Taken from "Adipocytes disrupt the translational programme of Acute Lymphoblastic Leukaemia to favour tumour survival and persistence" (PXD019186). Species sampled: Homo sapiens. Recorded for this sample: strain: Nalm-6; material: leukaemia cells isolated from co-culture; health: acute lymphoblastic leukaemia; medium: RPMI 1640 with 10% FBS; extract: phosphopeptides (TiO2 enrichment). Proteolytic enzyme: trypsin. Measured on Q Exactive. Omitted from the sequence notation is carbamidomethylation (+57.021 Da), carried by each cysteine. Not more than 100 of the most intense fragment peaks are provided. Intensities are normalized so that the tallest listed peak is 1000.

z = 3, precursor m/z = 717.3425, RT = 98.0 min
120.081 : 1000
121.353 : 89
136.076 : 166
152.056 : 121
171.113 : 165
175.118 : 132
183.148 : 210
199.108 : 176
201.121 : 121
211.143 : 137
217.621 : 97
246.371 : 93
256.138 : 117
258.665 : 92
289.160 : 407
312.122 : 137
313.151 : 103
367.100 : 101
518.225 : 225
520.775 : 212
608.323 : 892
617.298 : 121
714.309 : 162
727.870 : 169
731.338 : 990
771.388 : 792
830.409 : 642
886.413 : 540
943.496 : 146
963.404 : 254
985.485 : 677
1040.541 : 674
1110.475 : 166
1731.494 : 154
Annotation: 175.118 -> y1+; 289.160 -> y2+; 518.225 -> y4+; 617.298 -> y5+; 731.338 -> y6+; 830.409 -> y7+; 943.496 -> y8+; 1040.541 -> y9+; 520.775 -> y9++; 313.151 -> b4+; 963.404 -> b10+; 1110.475 -> b11+; 714.309 -> y6-NH3+; 183.148 -> int. PL-CO; 211.143 -> int. PL; 120.081 -> F immonium
Candidates:
  GPGTSAEFSEFPLVNVNDNR (confident)
Formula: C93H140N26O33
Precursor error: -0.9 ppm
Share of listed intensity explained: 54%
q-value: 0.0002
From protein: Zinc finger protein 148 (ZNF148, Q9UQR1)
Taxon: Homo sapiens
Precursor neutral mass: 2149.006 Da